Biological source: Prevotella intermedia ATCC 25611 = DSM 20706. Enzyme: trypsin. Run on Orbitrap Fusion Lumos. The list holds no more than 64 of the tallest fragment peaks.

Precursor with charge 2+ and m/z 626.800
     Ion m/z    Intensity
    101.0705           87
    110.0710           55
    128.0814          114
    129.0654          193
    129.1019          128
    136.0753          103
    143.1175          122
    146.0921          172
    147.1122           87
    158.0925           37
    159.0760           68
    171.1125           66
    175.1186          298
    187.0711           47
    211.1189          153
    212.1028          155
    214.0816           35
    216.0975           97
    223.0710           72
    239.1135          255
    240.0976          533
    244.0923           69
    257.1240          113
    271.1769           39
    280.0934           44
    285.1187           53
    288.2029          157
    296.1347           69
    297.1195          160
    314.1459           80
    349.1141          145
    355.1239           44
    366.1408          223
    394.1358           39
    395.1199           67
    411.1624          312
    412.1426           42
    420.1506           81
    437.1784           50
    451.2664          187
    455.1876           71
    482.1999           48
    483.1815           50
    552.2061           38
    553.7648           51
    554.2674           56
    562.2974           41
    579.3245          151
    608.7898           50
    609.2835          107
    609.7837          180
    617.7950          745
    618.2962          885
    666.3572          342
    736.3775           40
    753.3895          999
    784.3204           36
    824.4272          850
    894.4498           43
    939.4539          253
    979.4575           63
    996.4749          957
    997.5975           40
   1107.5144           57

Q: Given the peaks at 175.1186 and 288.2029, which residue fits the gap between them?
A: The distance between the peaks is 113.0843, which fits the residue mass of leucine or isoleucine (L/I), 113.0841.

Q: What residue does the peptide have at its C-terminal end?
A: Arginine (R)

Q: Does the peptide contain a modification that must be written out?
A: None.

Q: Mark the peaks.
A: 175.1186 is y_1 +R, 288.2029 is y_2 +L, 451.2664 is y_3 +Y, 579.3245 is y_4 +Q, 666.3572 is y_5 +S, 753.3895 is y_6 +S, 824.4272 is y_7 +A, 158.0925 is y_1-NH3, 271.1769 is y_2-NH3, 562.2974 is y_4-NH3, 1107.5144 is y_10-NH3, 553.7648 is y_10-H2O^2, 240.0976 is b_2-H2O, 297.1195 is b_3-H2O, 411.1624 is b_4-H2O, 412.1426 is b_4-NH3, 482.1999 is b_5-H2O, 483.1815 is b_5-NH3, 784.3204 is b_8-H2O, 101.0705 is a_1, 617.7950 is p-H2O^2, 159.0760 is AS internal, 187.0711 is EG internal, 216.0975 is SQ internal, 136.0753 is Imm-Y, 554.2674 is y_10-H2O^2 13C, 618.2962 is p-H2O^2 13C

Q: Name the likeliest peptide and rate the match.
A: QEGNASSQYLR [0.99]

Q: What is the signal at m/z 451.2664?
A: m/z 451.2664: y_3, the last 3 residues (YLR), charge 1+.

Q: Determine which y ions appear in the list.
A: y1, y2, y3, y4, y5, y6 and y7.

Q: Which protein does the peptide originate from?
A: Mechanosensitive ion channel protein (CTI18_00540, A0A2G8I924), residues 133 to 143; number of other genes with the same peptide: 7.

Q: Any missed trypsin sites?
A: Zero.